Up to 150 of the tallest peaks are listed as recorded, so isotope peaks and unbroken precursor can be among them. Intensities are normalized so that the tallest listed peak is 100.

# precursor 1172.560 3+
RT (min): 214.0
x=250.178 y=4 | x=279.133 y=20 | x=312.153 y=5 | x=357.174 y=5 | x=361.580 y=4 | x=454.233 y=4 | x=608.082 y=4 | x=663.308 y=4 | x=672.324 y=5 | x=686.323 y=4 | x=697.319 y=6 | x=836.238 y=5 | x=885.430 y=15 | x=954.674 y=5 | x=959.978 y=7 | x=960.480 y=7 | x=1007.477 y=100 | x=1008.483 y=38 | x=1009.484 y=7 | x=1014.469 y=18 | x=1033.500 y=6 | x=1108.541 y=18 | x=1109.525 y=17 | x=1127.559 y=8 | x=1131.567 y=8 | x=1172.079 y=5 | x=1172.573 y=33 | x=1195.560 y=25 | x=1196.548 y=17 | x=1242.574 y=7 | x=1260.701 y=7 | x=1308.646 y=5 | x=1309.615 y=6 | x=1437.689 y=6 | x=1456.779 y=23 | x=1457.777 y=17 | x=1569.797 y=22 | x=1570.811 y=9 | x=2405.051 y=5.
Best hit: VREEEIEELDTLLSNFC(cam)ELSTPGGVENSYGK via the M+1 peak (good, 85%); else none of these (speculative, 15%)
Modifications: carbamidomethylation on C17 | Elemental formula: C150H236N38O57S | Theoretical neutral mass: 3513.6457 Da | Backbone bonds with an ion: 13 of 30 | Source protein: Activating signal cointegrator 1 complex subunit 3 (ASCC3, Q8N3C0) | Neutral mass: 3514.658 Da (M+1 peak)
Fragment matches: y4 = 454.233; b11-18^2+ = 663.308; b11^2+ = 672.324; y6 = 697.319; b7 = 885.430; y10 = 1007.477; y10 13C = 1008.483; y10 13C2 = 1009.484; b8 = 1014.469; y11 = 1108.541; b9 = 1127.559; y12 = 1195.560; b10 = 1242.574; y13 = 1308.646; y14 = 1437.689; b13 = 1569.797; b13 13C = 1570.811

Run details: The origin of the sample is Homo sapiens. The peptides come from proteins digested with trypsin. The fragments were produced by HCD.